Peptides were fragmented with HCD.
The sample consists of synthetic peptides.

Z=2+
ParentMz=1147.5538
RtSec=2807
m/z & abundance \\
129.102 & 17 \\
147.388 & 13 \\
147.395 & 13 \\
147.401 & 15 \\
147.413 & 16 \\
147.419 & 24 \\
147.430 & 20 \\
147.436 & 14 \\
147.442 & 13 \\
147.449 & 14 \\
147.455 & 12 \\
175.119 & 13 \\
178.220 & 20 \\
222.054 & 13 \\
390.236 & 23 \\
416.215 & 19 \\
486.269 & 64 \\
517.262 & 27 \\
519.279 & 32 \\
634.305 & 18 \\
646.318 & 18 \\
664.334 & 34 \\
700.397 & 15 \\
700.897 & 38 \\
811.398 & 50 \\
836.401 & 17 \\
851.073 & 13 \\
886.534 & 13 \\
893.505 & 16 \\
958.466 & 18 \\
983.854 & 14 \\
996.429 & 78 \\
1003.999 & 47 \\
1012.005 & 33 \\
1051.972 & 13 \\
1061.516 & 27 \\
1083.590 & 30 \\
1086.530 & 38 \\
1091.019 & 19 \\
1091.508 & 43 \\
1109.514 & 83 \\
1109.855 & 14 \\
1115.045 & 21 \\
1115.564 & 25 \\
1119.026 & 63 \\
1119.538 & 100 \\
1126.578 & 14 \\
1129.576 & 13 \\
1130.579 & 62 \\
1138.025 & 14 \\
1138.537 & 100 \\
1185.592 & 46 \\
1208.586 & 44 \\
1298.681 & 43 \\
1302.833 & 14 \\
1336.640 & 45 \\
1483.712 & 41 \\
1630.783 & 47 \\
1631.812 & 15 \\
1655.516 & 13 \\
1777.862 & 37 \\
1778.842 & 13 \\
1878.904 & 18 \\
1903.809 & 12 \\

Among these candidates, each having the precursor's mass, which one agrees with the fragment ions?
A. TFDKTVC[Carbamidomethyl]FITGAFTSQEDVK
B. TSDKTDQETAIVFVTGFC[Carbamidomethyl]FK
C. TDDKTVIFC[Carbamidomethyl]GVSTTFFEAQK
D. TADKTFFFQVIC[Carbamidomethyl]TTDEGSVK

Answer: D

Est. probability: 0.99
Interpreted peaks: 390.236 [y4]; 519.279 [y5]; 634.305 [y6]; 836.401 [y8]; 996.429 [y9]; 1109.514 [y10]; 1208.586 [y11]; 1336.640 [y12]; 1483.712 [y13]; 1630.783 [y14]; 1777.862 [y15]; 1878.904 [y16]; 1003.999 [y17++]; 1061.516 [y18++]; 416.215 [b4]; 517.262 [b5]; 664.334 [b6]; 811.398 [b7]; 958.466 [b8]; 1086.530 [b9]; 1185.592 [b10]; 1298.681 [b11]; 129.102 [y1-H2O]; 1091.508 [y10-H2O]; 646.318 [b6-H2O]